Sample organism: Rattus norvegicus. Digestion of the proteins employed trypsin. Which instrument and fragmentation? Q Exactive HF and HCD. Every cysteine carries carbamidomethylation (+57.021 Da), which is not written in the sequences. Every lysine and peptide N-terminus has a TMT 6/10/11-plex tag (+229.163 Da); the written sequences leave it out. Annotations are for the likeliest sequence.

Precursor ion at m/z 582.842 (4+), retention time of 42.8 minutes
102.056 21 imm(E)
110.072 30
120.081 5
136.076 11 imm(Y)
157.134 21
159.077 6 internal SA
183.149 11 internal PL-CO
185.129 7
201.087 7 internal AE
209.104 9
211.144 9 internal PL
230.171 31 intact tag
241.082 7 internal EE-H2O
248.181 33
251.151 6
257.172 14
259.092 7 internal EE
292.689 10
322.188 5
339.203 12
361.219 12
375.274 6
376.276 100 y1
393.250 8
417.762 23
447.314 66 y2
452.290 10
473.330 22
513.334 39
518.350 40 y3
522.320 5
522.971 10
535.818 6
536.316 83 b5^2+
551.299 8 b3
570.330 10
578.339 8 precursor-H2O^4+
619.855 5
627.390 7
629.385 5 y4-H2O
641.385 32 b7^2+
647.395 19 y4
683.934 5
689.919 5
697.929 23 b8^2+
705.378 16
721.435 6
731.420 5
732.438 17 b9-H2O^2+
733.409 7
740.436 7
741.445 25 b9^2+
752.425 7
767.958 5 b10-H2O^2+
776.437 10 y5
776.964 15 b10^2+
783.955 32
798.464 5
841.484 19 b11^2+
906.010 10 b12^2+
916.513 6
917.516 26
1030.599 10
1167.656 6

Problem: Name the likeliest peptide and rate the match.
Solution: SAYYKPLLSAEEAAK
Confidence: 0.99
Also possible: none

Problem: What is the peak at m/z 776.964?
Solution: The ion b10^2+ gives the peak at m/z 776.964; it corresponds to the first 10 residues (SAYYKPLLSA), charge 2+.

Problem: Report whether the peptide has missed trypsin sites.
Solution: Zero missed sites.

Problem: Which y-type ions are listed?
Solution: y1, y2, y3, y4 and y5.